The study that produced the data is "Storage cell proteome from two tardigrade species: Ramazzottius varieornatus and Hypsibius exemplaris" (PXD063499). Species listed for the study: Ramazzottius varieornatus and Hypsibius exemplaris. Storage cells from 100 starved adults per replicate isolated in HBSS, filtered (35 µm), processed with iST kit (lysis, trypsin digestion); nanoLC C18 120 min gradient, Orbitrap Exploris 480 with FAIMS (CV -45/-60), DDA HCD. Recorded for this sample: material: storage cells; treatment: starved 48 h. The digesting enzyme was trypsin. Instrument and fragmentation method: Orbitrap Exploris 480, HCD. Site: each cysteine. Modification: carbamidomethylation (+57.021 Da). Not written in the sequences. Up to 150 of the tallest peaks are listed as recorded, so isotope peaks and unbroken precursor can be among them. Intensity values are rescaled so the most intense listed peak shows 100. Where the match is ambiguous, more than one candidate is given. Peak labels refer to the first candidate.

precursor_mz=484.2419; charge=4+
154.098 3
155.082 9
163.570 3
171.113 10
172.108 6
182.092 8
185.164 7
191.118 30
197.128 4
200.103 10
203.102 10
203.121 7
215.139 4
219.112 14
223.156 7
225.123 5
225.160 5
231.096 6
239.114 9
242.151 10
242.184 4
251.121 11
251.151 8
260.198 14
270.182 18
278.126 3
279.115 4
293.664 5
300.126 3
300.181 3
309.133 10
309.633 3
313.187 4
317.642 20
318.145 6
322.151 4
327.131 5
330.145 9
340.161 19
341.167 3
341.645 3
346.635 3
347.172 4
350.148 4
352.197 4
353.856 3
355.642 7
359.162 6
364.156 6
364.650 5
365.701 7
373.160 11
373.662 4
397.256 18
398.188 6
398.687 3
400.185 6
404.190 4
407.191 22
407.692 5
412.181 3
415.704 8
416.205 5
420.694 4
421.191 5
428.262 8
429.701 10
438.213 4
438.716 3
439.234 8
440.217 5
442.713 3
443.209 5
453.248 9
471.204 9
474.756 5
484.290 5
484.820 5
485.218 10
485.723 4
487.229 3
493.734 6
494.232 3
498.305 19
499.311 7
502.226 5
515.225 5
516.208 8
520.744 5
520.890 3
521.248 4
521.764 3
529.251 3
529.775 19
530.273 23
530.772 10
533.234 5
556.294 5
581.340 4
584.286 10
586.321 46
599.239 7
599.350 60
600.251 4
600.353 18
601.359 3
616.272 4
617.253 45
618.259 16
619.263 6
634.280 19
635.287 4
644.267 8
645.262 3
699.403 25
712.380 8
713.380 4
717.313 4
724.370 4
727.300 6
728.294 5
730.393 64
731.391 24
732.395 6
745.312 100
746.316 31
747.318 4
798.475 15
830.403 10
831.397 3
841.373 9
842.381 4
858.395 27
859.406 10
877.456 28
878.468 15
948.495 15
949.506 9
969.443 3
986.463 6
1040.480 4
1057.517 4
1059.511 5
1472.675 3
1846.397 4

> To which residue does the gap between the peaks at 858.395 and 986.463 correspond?
The spacing comes out at 128.068. That corresponds to glutamine (Q), residue mass 128.059.

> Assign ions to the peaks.
260.198: y(2)
397.256: y(3)
498.305: y(4)
599.350: y(5)
300.181: y(5)^2+
730.393: y(6)
365.701: y(6)^2+
877.456: y(7)
439.234: y(7)^2+
948.495: y(8)
474.756: y(8)^2+
231.096: b(2)
502.226: b(4)
617.253: b(5)
309.133: b(5)^2+
745.312: b(6)
373.160: b(6)^2+
858.395: b(7)
429.701: b(7)^2+
986.463: b(8)
493.734: b(8)^2+
529.251: b(9)^2+
581.340: y(5)-H2O
712.380: y(6)-H2O
529.775: y(9)-H2O^2+
530.273: y(9)-NH3^2+
586.321: y(10)-H2O^2+
599.239: b(5)-H2O
300.126: b(5)-H2O^2+
727.300: b(6)-H2O
728.294: b(6)-NH3
364.156: b(6)-H2O^2+
364.650: b(6)-NH3^2+
841.373: b(7)-NH3
420.694: b(7)-H2O^2+
421.191: b(7)-NH3^2+
969.443: b(8)-NH3
1040.480: b(9)-NH3
520.744: b(9)-NH3^2+
203.102: a(2)
717.313: a(6)
830.403: a(7)
172.108: QA-CO internal
191.118: AF-CO internal
200.103: QA internal
219.112: AF internal
223.156: HI-CO internal
239.114: TH internal
242.151: QL internal
251.121: FM-CO internal
251.151: HI internal
279.115: FM internal
313.187: LQA internal
322.151: TTH-H2O internal
340.161: TTH internal
347.172: QAF internal
352.197: THI internal
453.248: TTHI internal
471.204: MTTH internal
515.225: RDDQ internal
516.208: ERDD internal
309.633: b(5)^2+ 13C
341.167: TTH internal 13C
373.662: b(6)^2+ 13C
494.232: b(8)^2+ 13C
499.311: y(4) 13C
521.248: b(9)-NH3^2+ 13C
530.772: y(9)-NH3^2+ 13C
600.353: y(5) 13C
601.359: y(5) 13C2
618.259: b(5) 13C
619.263: b(5) 13C2
713.380: y(6)-H2O 13C
731.391: y(6) 13C
732.395: y(6) 13C2
746.316: b(6) 13C
747.318: b(6) 13C2
842.381: b(7)-NH3 13C
949.506: y(8) 13C

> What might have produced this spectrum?
TERDDQLQAFMTTHIK, 0.99

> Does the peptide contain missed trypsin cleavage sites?
1, located after R3.

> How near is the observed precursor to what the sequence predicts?
That is an error of +1.1 ppm, since the calculated m/z is 484.2414.

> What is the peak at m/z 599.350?
The identity of the m/z 599.350 peak is y(5): the last 5 residues (TTHIK), charge 1+.